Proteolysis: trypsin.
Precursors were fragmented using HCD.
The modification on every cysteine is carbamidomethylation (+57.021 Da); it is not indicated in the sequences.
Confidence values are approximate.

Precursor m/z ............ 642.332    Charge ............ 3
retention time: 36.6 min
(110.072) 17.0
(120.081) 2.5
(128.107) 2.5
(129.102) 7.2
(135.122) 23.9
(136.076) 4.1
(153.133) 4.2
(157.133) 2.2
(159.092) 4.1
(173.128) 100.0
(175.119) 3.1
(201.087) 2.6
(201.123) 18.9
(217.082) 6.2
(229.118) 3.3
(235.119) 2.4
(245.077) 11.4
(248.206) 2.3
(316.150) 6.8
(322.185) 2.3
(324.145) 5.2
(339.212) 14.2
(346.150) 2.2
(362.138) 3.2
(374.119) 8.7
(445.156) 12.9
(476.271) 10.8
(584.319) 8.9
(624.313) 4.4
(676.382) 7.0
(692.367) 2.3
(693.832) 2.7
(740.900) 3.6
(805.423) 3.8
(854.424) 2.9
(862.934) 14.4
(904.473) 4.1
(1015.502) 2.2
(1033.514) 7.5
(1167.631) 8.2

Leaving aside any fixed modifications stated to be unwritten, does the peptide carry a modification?
Yes; a heavy SILAC label on K8 and a heavy SILAC label on K16.

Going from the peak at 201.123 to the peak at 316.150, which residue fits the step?
The two peaks differ by 115.027; this matches aspartate (D), residue mass 115.027.

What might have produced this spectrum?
{"SLDEEAIK(+6)ENNSIHWK(+6)": "99%"}

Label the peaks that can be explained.
110.072 = imm H, 135.122 = y(1)-H2O, 153.133 = y(1), 159.092 = imm W, 173.128 = a(2), 201.087 = int EA, 201.123 = b(2), 217.082 = int DE-CO, 229.118 = int LD, 245.077 = int DE, 248.206 = int IK(+6), 316.150 = b(3), 322.185 = y(2)-NH3, 324.145 = int HW, 339.212 = y(2), 374.119 = int DEE, 445.156 = int DEEA, 476.271 = y(3), 584.319 = y(9)++, 676.382 = y(5), 740.900 = y(12)++, 805.423 = y(13)++, 854.424 = y(14)-NH3++, 862.934 = y(14)++, 904.473 = y(7), 1015.502 = y(8)-H2O, 1033.514 = y(8), 1167.631 = y(9)

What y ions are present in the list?
y1, y2, y3, y5, y7, y8, y9, y12, y13 and y14.